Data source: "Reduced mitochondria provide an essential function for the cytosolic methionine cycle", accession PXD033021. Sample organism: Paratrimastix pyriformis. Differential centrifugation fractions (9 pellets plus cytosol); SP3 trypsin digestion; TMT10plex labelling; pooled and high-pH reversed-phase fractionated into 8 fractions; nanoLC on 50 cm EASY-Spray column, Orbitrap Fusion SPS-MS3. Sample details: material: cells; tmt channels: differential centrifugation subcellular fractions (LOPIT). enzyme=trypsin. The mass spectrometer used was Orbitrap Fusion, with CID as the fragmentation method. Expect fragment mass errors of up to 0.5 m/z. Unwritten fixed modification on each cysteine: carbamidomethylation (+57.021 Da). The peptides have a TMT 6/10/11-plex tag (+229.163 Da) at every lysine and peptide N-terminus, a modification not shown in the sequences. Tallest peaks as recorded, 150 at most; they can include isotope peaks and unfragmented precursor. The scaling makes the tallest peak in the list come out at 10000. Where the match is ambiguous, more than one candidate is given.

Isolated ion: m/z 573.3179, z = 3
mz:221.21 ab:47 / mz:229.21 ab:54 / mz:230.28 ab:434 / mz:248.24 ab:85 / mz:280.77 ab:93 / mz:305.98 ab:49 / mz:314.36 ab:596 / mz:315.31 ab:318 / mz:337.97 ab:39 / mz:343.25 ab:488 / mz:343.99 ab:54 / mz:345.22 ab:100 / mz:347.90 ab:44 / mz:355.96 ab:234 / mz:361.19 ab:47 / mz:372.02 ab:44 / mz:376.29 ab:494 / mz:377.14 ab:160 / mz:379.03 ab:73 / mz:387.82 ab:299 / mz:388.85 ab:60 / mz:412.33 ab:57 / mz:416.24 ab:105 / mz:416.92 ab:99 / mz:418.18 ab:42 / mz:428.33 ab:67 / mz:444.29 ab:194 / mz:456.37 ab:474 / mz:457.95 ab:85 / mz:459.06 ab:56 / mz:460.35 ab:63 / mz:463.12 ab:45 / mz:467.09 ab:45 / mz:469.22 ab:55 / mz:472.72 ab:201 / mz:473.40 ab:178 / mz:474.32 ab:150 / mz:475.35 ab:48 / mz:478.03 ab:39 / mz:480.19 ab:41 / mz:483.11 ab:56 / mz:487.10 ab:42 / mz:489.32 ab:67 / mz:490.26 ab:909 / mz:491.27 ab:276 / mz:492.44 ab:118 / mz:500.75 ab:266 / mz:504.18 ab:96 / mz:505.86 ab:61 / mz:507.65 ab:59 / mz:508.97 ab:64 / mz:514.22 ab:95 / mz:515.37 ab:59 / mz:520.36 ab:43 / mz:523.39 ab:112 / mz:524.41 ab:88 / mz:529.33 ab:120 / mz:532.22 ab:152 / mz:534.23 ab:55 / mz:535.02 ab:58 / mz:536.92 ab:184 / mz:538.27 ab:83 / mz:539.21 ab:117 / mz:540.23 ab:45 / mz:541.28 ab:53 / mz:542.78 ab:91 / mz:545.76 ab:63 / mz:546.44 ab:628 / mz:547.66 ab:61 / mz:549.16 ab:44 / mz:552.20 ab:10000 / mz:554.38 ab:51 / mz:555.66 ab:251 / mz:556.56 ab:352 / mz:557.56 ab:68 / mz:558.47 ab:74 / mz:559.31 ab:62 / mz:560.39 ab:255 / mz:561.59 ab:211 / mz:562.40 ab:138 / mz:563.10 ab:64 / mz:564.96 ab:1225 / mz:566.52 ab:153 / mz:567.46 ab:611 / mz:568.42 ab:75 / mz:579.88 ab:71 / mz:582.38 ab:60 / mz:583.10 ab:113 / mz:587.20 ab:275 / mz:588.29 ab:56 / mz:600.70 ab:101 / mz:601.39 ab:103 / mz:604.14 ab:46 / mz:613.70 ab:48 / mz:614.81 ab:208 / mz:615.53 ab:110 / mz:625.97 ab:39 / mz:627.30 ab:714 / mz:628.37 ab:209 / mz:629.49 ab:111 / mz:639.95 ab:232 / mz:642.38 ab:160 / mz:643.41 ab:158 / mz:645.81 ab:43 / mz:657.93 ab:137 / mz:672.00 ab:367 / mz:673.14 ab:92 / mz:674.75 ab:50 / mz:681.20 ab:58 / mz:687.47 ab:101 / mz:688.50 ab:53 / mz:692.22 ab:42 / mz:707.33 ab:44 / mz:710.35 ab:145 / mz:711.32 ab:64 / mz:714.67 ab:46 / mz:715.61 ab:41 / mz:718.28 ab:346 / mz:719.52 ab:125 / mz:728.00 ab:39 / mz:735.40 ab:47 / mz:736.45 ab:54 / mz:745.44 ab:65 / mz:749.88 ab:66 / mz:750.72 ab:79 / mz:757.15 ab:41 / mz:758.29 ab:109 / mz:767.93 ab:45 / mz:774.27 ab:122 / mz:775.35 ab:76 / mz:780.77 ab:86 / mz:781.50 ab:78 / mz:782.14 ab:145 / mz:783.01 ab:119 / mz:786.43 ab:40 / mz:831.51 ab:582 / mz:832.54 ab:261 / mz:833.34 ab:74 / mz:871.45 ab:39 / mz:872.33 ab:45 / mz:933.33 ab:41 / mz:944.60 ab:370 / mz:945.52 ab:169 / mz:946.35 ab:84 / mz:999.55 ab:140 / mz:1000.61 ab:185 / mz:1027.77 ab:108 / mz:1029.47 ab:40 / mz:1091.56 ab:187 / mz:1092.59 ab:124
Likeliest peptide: DLEMLLM[+15.9949]HNK - 0.99
Modifications: oxidation on M7; Molecular formula: C69[13C]8H130N16[15N]2O21S2; Monoisotopic mass: 1716.9308 Da; Precursor mass error: +0.6 ppm; Intensity explained: 25%; Cleavages seen: 7 of 9; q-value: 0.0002; Source protein: Ribosomal protein L32 (PAPYR_203, A0ABQ8UV44); Location: 76-85
Peak identities: 376.29 y1 | 490.26 y2 | 627.30 y3 | 314.36 y3 2+ | 387.82 y4 2+ | 500.75 y6 2+ | 587.20 b3 | 718.28 b4 | 831.51 b5 | 944.60 b6 | 472.72 b6 2+ | 546.44 b7 2+ | 614.81 b8 2+ | 672.00 b9 2+ | 567.46 precursor-H2O 3+ | 377.14 y1 isotope | 491.27 y2 isotope | 588.29 b3 isotope | 628.37 y3 isotope | 832.54 b5 isotope | 945.52 b6 isotope